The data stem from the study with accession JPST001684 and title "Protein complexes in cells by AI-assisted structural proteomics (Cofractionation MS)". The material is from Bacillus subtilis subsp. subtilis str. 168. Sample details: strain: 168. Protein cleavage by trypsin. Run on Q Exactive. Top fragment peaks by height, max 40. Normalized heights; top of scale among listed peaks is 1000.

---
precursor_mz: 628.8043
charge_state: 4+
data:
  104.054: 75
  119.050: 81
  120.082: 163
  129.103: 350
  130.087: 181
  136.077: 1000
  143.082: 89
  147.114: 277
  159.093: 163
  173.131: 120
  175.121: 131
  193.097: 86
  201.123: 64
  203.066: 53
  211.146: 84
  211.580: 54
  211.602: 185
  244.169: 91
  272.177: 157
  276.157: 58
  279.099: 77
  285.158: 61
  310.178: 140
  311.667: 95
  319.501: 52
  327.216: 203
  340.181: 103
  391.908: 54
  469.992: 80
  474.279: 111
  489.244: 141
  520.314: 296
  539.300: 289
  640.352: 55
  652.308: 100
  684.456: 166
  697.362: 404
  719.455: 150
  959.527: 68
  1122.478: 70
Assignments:
104.05,immonium M
129.10,y1-H2O
130.09,y1-NH3
136.08,immonium Y
147.11,y1
203.07,internal DS
211.15,internal PL
279.10,internal YD
310.18,y2
311.67,b6-H2O++
327.22,b3
340.18,b7-H2O++
520.31,y4
539.30,b5
640.35,b6
697.36,b7
719.46,y6
Proposed sequence: RLGPDTGYDSMNDEEIAKPLYK - fairly high, 90%
Modified residues: none
Formula: C109H170N28O38S
Precursor mass error: -2.8 ppm
Matched intensity: 62%
Source protein: Uronate isomerase (uxaC, O34808)
Location: 310-331
Species: Bacillus subtilis
Residues whose order the peaks leave open: R1-G3, P4-D5, Y8-I16, A17-K18, P19-L20